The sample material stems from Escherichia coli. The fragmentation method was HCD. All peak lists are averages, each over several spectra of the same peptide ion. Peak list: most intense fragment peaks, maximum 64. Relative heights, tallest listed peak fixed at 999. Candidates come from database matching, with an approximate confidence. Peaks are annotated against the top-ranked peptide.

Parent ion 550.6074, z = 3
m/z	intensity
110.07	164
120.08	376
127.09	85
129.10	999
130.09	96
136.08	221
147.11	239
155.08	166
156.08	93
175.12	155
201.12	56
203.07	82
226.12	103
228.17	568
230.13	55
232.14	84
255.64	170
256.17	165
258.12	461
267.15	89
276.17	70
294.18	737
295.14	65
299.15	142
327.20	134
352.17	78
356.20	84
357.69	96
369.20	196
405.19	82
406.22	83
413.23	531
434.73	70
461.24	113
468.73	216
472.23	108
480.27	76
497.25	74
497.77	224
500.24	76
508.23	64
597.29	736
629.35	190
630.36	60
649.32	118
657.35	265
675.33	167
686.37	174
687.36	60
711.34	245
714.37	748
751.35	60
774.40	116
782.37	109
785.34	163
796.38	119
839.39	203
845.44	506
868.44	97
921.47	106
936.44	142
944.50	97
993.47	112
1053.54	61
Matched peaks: 175.12 y1, 232.14 y2, 369.20 y3, 500.24 y4, 597.29 y5, 299.15 y5(2+), 711.34 y6, 782.37 y7, 839.39 y8, 936.44 y9, 468.73 y9(2+), 993.47 y10, 413.23 b4, 255.64 b5(2+), 657.35 b6, 714.37 b7, 357.69 b7(2+), 406.22 b8(2+), 868.44 b9, 434.73 b9(2+), 352.17 y3-NH3, 921.47 b10-H2O, 461.24 b10-H2O(2+), 629.35 a6, 686.37 a7, 127.09 internal-GP-CO, 155.08 internal-GP, 226.12 internal-GAP, 110.07 imm(H), 120.08 imm(F), 630.36 a6 M+1, 687.36 a7 M+1
Peptide: [+57.0215]-RAGAPFGPGANPMHGR (0.99)
Monoisotopic mass: 1648.8005 Da
Bonds covered: 12 of 15
Protein match: Formate acetyltransferase 1 (pflB, P09373)
Taxon: Escherichia coli